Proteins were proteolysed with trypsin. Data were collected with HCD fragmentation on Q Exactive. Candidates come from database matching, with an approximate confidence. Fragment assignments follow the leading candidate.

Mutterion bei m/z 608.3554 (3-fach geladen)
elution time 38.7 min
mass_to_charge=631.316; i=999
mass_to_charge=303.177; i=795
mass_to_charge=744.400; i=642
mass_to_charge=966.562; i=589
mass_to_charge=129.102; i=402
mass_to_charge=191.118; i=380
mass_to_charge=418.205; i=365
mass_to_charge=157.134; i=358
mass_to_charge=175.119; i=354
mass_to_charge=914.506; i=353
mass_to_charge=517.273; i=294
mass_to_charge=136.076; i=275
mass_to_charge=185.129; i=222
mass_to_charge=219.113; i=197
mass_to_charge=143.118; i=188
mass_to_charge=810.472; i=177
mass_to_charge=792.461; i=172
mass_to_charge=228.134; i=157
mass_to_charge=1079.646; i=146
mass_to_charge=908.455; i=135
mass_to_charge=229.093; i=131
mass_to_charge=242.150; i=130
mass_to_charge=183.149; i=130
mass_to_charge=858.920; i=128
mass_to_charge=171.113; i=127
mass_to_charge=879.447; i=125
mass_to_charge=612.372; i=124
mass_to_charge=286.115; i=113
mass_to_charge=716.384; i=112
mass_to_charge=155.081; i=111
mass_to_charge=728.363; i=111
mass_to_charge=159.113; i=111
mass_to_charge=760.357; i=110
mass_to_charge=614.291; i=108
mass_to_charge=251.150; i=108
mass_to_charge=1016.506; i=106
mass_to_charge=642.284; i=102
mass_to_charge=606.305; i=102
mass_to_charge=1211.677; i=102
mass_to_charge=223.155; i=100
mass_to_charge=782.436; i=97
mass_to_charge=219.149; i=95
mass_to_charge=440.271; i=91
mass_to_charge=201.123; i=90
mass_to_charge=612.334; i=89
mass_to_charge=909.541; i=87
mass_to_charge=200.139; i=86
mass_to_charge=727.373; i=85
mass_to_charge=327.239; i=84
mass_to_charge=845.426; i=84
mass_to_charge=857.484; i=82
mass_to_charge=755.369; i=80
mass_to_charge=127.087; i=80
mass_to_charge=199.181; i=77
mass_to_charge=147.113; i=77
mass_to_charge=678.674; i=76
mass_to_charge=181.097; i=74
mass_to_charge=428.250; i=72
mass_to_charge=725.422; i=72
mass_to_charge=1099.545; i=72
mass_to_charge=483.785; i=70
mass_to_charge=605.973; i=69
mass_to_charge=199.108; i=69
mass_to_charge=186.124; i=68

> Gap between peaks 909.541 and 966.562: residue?
The distance between the peaks is 57.021, which fits the residue mass of glycine (G), 57.021.

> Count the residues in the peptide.
18 residues in total.

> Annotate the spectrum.
175.119 y1 +R | 303.177 y3 +GA | 418.205 y4 +D | 517.273 y5 +V | 631.316 y6 +N | 744.400 y7 +L | 857.484 y8 +I | 914.506 y9 +G | 1211.677 y12 +PTV | 185.129 b2 +AL | 242.150 b3 +G | 612.372 b6 +IKE | 810.472 b8 +PT | 909.541 b9 +V | 966.562 b10 +G | 483.785 b10++ | 1079.646 b11 +I | 614.291 y6-NH3 | 727.373 y7-NH3 | 792.461 b8-H2O | 157.134 a2 | 143.118 LG-CO internal | 171.113 LG internal | 181.097 PT-H2O internal | 199.108 PT internal | 200.139 LN-CO internal | 201.123 TV internal | 228.134 LN internal | 428.250 GIKE internal

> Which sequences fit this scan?
1. ALGIKEPTVGILNVDGAR (confident)

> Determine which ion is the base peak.
m/z 631.316 is due to y6, that is, the last 6 residues (NVDGAR), charge 1+.

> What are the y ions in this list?
y1, y3, y4, y5, y6, y7, y8, y9 and y12.

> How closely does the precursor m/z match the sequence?
+7.2 ppm, based on a calculated m/z of 608.3510.